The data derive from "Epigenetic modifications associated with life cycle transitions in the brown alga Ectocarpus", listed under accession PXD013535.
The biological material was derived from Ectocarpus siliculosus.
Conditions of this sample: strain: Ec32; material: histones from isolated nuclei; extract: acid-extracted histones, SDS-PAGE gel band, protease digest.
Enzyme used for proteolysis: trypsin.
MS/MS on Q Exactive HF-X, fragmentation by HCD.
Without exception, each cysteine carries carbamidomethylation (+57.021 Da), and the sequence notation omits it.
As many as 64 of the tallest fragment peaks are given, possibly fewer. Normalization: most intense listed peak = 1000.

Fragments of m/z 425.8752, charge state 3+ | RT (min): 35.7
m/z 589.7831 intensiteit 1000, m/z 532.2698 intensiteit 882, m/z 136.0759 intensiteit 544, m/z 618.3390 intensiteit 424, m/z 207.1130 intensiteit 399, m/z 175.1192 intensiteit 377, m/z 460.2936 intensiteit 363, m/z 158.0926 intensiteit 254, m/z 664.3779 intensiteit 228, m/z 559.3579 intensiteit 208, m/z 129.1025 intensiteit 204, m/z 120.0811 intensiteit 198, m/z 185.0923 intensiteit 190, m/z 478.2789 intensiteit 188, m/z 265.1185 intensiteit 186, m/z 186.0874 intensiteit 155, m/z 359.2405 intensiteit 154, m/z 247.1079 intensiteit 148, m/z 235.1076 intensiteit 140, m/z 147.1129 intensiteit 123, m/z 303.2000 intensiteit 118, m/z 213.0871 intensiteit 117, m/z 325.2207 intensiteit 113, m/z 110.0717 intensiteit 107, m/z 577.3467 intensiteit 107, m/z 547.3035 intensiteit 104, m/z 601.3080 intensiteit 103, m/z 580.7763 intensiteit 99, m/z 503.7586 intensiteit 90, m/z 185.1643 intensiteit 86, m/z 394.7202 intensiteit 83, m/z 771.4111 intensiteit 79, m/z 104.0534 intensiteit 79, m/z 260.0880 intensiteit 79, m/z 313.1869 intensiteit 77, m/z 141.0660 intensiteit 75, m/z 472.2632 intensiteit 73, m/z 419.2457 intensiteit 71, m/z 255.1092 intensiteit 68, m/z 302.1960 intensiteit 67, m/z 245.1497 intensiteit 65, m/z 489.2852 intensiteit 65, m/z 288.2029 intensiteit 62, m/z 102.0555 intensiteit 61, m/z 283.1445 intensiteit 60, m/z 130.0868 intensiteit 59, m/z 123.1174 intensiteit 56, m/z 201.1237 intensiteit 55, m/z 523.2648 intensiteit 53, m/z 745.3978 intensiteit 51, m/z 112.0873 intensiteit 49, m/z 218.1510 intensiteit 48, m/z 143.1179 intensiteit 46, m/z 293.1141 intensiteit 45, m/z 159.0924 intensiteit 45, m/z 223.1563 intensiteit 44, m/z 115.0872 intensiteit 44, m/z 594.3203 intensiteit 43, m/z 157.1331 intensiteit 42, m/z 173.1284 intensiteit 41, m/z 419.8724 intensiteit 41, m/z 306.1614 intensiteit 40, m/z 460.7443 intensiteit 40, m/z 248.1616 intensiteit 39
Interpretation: PDGSMGLEASRR (prob. 99%)
Calculated monoisotopic mass: 1274.6037 Da
Explained intensity: 41%
Bonds covered: 6 of 11
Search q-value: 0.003
From protein: Voltage dependent anion channel (VDAC, D8LG27)
Protein positions: 121-132
Specificity: one end was not made by the enzyme
Labelled peaks:
m/z 102.0555: imm. E
m/z 104.0534: imm. M
m/z 112.0873: imm. R-17
m/z 158.0926: y1-17
m/z 175.1192: y1
m/z 185.0923: a2
m/z 213.0871: b2
m/z 245.1497: y4^2
m/z 260.0880: internal DGS
m/z 394.7202: y7^2
m/z 419.8724: precursor-18^3
m/z 472.2632: y4-17
m/z 489.2852: y4
m/z 503.7586: y9^2
m/z 523.2648: y10-18^2
m/z 532.2698: y10^2
m/z 580.7763: y11-18^2
m/z 589.7831: y11^2
m/z 601.3080: y5-17
m/z 771.4111: y7-17